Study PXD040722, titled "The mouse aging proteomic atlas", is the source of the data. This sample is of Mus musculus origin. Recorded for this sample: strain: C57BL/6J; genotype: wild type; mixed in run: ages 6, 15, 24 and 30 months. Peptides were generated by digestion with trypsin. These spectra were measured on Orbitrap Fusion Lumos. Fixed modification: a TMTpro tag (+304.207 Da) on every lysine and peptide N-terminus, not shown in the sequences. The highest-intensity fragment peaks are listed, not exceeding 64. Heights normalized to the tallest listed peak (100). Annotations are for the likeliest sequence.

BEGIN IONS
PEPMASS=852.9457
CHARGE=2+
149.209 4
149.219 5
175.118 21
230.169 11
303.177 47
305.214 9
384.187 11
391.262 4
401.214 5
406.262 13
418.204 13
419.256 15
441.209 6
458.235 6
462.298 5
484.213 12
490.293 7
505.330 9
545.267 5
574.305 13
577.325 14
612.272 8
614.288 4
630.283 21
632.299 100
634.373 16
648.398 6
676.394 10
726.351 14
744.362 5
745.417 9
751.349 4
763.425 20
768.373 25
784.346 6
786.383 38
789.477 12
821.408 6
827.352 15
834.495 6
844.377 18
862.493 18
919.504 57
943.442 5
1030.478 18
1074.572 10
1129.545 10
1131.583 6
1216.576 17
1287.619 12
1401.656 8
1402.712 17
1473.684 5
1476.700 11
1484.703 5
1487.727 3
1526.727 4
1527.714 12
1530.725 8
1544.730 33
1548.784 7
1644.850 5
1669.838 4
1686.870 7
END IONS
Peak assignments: [(175.118, "y1"), (303.177, "y2"), (418.204, "y3"), (574.305, "y4"), (786.383, "y6"), (406.262, "b1"), (505.330, "b2"), (634.373, "b3"), (919.504, "b6"), (1131.583, "b8"), (1402.712, "b10"), (768.373, "y6-H2O"), (484.213, "internal DPDR"), (612.272, "internal PDRDQ"), (305.214, "cleaved tag")]
Suggested sequence: TVELGDPDRDQR
Certainty: secure
Calculated monoisotopic mass: 1703.8763 Da